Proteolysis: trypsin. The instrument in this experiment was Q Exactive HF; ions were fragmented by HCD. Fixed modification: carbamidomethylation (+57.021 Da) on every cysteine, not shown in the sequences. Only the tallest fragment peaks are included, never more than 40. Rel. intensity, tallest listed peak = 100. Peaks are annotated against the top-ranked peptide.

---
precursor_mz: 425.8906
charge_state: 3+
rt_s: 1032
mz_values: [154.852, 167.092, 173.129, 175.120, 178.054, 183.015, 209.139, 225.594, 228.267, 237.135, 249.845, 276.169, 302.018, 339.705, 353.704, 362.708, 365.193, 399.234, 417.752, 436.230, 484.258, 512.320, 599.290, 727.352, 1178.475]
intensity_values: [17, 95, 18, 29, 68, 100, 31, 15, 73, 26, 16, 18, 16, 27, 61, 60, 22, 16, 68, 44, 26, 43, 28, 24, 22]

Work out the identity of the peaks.
y1 (175.120), a2 (209.139), b2 (237.135), y2 (276.169), b3 (365.193), b4 (436.230), y4 (484.258), y5 (599.290), y6 (727.352)

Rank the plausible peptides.
#1 HVQAIQDAHTR	0.99

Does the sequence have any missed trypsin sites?
Count: 0.

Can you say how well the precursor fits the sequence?
The theoretical m/z is 425.8899, which gives an error of +1.6 ppm.

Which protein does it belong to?
Uncharacterized protein LOC112456293 (LOC112456293, A0A6J1PXE4, Temnothorax curvispinosus), residues 322 to 332 (other genes whose proteins hold it: 1).

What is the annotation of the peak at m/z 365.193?
m/z 365.193 is due to b3, that is, the first 3 residues (HVQ), charge 1+.